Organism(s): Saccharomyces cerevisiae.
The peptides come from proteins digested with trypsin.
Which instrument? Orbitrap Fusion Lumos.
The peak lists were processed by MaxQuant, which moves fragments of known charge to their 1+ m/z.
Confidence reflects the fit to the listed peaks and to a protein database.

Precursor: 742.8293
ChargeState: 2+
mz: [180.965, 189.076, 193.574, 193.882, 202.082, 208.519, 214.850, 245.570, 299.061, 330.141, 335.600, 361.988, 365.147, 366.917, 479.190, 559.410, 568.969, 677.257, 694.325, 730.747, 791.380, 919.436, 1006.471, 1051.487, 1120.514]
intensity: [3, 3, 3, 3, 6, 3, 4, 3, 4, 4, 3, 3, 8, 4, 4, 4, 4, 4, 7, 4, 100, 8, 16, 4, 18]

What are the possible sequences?
#1 NSYNSQPGFNNSR - 0.99

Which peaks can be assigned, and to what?
791.380: y7 | 1120.514: y10 | 1006.471: y9 | 919.436: y8 | 365.147: b3 | 694.325: y6 | 202.082: b2 | 479.190: b4 | 677.257: b6-NH3 | 330.141: internal NSQ

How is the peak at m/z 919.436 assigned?
The identity of the m/z 919.436 peak is y8: the last 8 residues (QPGFNNSR), charge 1+.

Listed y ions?
y6, y7, y8, y9 and y10.